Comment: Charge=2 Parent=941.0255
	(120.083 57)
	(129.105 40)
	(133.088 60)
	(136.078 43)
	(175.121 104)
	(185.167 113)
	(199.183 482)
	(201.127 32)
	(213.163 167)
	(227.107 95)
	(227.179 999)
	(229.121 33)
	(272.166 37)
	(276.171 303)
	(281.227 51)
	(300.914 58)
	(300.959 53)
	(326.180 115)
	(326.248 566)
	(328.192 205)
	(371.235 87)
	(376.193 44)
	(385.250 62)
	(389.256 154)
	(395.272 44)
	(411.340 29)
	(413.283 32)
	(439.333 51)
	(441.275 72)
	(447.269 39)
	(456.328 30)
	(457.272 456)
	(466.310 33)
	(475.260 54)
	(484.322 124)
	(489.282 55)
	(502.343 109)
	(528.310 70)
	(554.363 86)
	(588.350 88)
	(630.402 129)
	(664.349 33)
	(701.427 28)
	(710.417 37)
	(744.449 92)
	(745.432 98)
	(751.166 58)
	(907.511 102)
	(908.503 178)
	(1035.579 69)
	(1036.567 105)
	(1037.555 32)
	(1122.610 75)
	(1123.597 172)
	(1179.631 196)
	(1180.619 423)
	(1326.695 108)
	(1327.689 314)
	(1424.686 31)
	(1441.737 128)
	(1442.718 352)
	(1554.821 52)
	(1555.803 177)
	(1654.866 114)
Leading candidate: IIVLDFGSQYN[Deamidated]QLITR
P(correct): 90%
Runners-up: IIVLDFGSQ[Deamidated]YNQLITR (prob. 5%)
The peaks do not settle the modification site.
Molecular formula: C86H137N21O26 | Backbone bonds with an ion: 14 of 15 | Measured neutral mass: 1880.036 Da
Ion assignments for the leading candidate:
- 227.179: b2
- 326.248: b3
- 199.183: a2
- 1180.619: y10
- 1442.718: y12
- 1327.689: y11
- 276.171: y2
- 328.192: internal VLD
- 908.503: y7
- 1555.803: y13
- 1123.597: y9
- 213.163: internal IV
- 389.256: y3
- 630.402: y5
- 1654.866: y14
- 185.167: internal IV-CO
- 502.343: y4
- 1036.567: y8
- 175.121: y1
- 745.432: y6
- 554.363: b5
- 441.275: internal IVLD
- 120.083: imm. F
- 475.260: internal VLDF
- 439.333: b4
- 376.193: internal LDF
- 136.078: imm. Y
- 229.121: internal LD
- 664.349: y11 2+
- 201.127: internal LD-CO
- 1424.686: y12-H2O
- 411.340: a4
- 701.427: b6

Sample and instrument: Sample details: material: bacterial cells; medium: meat simulation medium; time: exponential growth phase. Peptides were generated by digestion with trypsin. Instrument used: Q Exactive HF-X. Fragmentation used: HCD.